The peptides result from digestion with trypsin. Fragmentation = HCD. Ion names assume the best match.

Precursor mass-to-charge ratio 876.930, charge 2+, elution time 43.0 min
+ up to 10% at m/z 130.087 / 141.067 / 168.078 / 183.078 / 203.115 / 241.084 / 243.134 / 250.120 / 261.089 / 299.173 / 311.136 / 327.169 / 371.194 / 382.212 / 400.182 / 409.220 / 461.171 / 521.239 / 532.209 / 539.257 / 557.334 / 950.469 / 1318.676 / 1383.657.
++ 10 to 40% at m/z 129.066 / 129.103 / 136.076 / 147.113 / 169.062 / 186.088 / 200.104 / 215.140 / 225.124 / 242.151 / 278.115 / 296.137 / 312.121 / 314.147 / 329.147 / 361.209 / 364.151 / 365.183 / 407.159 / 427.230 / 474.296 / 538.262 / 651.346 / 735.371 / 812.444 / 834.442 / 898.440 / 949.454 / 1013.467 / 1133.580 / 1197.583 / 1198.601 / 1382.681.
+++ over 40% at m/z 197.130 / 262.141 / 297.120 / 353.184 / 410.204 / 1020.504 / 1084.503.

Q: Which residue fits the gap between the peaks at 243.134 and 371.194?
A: The spacing of 128.060 matches glutamine (Q), whose residue mass is 128.059.

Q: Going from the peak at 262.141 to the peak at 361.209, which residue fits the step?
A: The residue matching the gap of 99.068 is valine (V), residue mass 99.068.

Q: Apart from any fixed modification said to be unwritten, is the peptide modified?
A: Yes, as follows: oxidation on M11.

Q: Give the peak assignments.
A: 129.10: y1-H2O, 130.09: y1-NH3, 136.08: imm(Y), 147.11: y1, 186.09: int. QG, 215.14: a2, 225.12: b2-H2O, 242.15: int. LQ, 243.13: b2, 250.12: int. YN-CO, 262.14: y2, 278.12: int. YN, 299.17: int. LQG, 314.15: int. QGQ, 353.18: b3-H2O, 361.21: y3, 371.19: b3, 410.20: b4-H2O, 427.23: int. LQGQ, 474.30: y4, 538.26: b5-H2O, 557.33: y5-CH4SO, 651.35: b6-H2O, 735.37: y6, 834.44: y7-CH4SO, 898.44: y7, 1013.47: y8, 1020.50: y9-CH4SO, 1084.50: y9, 1197.58: y10, 1318.68: y12-CH4SO, 1382.68: y12

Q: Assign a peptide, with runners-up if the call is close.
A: {"ELQGQLADYNM[+15.9949]LVDK": "99%"}